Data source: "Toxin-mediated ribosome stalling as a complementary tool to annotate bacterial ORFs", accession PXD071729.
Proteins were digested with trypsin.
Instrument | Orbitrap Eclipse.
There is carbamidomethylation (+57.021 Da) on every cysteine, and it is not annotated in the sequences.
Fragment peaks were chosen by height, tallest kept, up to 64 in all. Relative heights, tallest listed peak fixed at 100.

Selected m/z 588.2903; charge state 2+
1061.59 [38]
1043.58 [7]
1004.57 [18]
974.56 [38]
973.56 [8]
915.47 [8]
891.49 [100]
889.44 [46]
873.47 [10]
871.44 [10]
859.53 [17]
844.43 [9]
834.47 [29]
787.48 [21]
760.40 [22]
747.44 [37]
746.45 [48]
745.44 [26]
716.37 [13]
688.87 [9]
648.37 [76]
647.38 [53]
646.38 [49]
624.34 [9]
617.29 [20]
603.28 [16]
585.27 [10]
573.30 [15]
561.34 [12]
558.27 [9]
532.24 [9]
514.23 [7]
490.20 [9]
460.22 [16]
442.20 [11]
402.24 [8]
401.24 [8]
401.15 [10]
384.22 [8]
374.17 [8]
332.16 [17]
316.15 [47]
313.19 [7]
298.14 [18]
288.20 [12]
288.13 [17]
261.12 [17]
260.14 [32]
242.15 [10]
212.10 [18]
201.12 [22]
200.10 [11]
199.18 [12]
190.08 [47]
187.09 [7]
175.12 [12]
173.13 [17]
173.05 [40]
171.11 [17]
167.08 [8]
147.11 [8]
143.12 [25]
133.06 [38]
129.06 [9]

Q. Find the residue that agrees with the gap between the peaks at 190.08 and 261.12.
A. Difference 71.04, in line with alanine (A) (residue mass 71.04).

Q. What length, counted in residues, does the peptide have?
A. A total of 12 residues.

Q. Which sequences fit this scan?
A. ASAMELLQAAGN
ID confidence: 0.99
Other possibilities: none

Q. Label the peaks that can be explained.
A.
y2 190.08
y2-NH3 173.05
y1 133.06
b3-H2O 212.10
y3 261.12
y4 332.16
b6 603.28
y5 460.22
y6 573.30
b7 716.37
int(AAG) 200.10
b6-H2O 585.27
b8 844.43
b5 490.20
int(LQAA) 384.22
b9 915.47
int(MEL) 374.17
int(LQA) 313.19
Further peaks fit a co-eluting peptide: GLLGSVSSSLVR, 2+, precursor 587.84. Ions: b2 171.11, y1 175.12, y5 561.34, y6 648.37, y8 834.47, y9 891.49, y10 1004.57